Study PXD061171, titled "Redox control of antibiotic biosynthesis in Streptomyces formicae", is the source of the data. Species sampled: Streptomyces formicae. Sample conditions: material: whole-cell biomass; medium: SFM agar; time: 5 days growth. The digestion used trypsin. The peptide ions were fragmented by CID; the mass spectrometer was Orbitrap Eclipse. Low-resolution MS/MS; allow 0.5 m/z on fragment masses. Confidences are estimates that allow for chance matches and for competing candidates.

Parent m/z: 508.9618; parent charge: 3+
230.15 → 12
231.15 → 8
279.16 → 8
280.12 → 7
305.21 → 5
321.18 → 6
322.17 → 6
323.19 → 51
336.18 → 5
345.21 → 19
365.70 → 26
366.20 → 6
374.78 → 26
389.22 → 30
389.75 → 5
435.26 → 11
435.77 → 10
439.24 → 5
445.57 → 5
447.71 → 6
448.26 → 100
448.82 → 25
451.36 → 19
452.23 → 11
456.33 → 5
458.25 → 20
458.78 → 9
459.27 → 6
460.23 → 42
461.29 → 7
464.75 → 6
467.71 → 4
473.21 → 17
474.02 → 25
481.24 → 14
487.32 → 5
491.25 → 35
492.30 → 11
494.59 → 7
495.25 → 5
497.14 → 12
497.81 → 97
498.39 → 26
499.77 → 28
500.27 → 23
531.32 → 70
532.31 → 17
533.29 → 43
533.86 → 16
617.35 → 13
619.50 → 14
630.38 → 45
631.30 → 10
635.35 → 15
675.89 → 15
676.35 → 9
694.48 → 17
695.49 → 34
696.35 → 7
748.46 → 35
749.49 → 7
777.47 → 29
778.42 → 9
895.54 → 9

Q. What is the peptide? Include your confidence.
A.
1. (tmtpro)-TAASLFVADGLR 99%

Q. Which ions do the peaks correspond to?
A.
y3 345.21
y7^2 389.22
b6-18^2 439.24
b6^2 448.26
y4 460.23
y4+i 461.29
b7^2 497.81
y5 531.32
y5+i 532.31
b8^2 533.29
b4-18 617.35
b10^2 619.50
y6 630.38
y6+i 631.30
b4 635.35
b11^2 675.89
b5 748.46
b5+i 749.49
y7 777.47
y7+i 778.42
b6 895.54

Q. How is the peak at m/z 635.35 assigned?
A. For m/z 635.35, the assignment is b4: the first 4 residues (TAAS), charge 1+.